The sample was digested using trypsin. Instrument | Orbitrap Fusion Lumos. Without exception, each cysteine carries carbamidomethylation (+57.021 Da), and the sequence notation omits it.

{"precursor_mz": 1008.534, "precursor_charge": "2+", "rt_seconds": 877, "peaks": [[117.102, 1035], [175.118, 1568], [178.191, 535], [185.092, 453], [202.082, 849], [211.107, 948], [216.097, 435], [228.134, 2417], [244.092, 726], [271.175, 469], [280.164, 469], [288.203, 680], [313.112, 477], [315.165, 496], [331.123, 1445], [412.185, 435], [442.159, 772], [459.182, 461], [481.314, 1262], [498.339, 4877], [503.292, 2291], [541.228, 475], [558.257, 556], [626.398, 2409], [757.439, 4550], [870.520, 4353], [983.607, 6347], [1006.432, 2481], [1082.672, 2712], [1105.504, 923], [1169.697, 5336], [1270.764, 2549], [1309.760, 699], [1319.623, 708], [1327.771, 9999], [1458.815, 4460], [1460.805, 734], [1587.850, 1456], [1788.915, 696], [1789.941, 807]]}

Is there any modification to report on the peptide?
No reportable modification.

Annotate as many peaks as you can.
175.118 [y1 +R] | 288.203 [y2 +L] | 498.339 [y4 +PI] | 626.398 [y5 +Q] | 757.439 [y6 +M] | 870.520 [y7 +I] | 983.607 [y8 +L] | 1082.672 [y9 +V] | 1169.697 [y10 +S] | 1270.764 [y11 +T] | 1327.771 [y12 +G] | 1458.815 [y13 +M] | 1587.850 [y14 +E] | 1788.915 [y16 +SN] | 228.134 [b2 +VQ] | 315.165 [b3 +S] | 558.257 [b5 +NE] | 271.175 [y2-NH3] | 481.314 [y4-NH3] | 1309.760 [y12-H2O] | 211.107 [b2-NH3] | 412.185 [b4-NH3] | 541.228 [b5-NH3] | 202.082 [int. SN] | 216.097 [int. QS] | 244.092 [int. NE] | 313.112 [int. SNE-H2O] | 331.123 [int. SNE] | 459.182 [int. QSNE]

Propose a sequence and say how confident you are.
VQSNEMGTSVLIMQPILR, 99%

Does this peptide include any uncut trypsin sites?
No.

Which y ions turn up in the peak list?
y1, y2, y4, y5, y6, y7, y8, y9, y10, y11, y12, y13, y14 and y16.

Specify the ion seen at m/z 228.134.
The ion at m/z 228.134 is b2, corresponding to the first 2 residues (VQ), charge 1+.